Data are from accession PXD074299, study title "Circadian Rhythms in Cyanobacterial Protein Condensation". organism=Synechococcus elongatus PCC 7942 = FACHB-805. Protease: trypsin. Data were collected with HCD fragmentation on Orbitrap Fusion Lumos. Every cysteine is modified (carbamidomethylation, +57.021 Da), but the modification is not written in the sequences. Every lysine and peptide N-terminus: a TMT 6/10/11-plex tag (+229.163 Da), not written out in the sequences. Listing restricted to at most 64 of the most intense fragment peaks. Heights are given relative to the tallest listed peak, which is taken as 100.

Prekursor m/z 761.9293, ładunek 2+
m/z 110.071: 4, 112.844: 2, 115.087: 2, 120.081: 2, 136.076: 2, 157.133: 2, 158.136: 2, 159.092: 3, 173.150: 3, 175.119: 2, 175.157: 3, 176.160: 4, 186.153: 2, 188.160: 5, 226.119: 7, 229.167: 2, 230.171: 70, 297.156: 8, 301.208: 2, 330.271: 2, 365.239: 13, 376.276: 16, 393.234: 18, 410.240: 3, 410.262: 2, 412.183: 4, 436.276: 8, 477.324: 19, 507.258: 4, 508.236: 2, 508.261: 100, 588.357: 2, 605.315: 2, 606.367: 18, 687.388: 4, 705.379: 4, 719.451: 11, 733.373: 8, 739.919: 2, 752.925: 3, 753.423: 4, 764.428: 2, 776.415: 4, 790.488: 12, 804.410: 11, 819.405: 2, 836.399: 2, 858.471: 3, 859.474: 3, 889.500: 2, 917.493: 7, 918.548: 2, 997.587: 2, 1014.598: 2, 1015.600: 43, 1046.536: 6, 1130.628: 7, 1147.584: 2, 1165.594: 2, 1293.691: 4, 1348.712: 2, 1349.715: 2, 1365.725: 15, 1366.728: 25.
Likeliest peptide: YDPQAIETK
Confidence: near certain, 99%
Alternative assignments: -
Mods: only the fixed ones
Monoisotopic mass: 1521.8445 Da
Precursor mass error: -0.3 ppm
Backbone bonds with an ion: 8 of 8
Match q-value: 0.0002
Ion assignments: 508.261 is b2; 230.171 is cleaved tag; 1015.600 is y7; 477.324 is y2; 606.367 is y3; 393.234 is b1; 376.276 is y1; 365.239 is a1; 790.488 is y5; 804.410 is b5; 719.451 is y4; 297.156 is internal PQA; 733.373 is b4; 917.493 is b6; 226.119 is internal PQ; 1130.628 is y8; 1046.536 is b7; 412.183 is internal DPQA; 753.423 is prec-NH3^2; 776.415 is a5; 705.379 is a4; 752.925 is prec-H2O^2; 410.240 is internal PQAI; 605.315 is b3; 918.548 is y6; 136.076 is Imm-Y; 1147.584 is b8; 889.500 is a6; 588.357 is y3-H2O; 997.587 is y7-H2O